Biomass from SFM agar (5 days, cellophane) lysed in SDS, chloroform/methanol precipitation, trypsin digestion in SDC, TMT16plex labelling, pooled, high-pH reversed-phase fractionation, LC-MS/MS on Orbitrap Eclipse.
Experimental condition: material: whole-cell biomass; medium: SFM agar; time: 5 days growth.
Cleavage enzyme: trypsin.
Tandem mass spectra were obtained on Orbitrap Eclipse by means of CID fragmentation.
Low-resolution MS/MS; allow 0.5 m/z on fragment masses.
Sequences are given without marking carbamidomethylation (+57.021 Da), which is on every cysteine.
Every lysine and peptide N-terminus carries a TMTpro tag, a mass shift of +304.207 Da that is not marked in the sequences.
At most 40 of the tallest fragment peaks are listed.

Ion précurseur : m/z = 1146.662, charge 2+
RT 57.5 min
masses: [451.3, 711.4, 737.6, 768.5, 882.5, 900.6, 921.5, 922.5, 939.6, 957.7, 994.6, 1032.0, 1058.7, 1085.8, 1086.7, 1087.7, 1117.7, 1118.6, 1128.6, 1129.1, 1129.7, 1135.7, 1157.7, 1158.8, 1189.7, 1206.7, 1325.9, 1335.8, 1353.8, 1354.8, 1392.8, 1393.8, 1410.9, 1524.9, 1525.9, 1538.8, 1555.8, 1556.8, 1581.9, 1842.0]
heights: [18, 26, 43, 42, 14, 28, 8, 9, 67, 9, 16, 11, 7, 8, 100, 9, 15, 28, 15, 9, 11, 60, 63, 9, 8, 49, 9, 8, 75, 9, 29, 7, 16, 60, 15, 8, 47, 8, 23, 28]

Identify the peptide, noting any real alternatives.
  KYGEAPVGNGPYK (prob. 0.99)

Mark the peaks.
1086.7	b4
1353.8	b7
939.6	y6
1157.7	b5
1135.7	y8
1524.9	b9
1206.7	y9
1555.8	y12
737.6	b1
768.5	y4
1392.8	y11
900.6	b2
1842.0	b12
1118.6	y8-NH3
711.4	y3
1581.9	b10
451.3	y1
1410.9	b8
1117.7	y8-H2O
1525.9	b9 13C
882.5	y5
1158.8	b5 13C
1354.8	b7 13C
1087.7	b4 13C
1325.9	a7
957.7	b3
922.5	y6-NH3
1538.8	y12-NH3
1189.7	y9-NH3
1556.8	y12 13C
1058.7	a4

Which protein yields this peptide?
Dipeptide-binding ABC transporter, periplasmic substrate-binding component (KY5_5211, A0A291QEU3), residues 206 to 218.

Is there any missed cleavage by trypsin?
1 left uncut: after K1.

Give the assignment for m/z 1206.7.
The peak at m/z 1206.7 is y9: the last 9 residues (APVGNGPYK), charge 1+.

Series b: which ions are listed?
b1, b2, b3, b4, b5, b7, b8, b9, b10 and b12.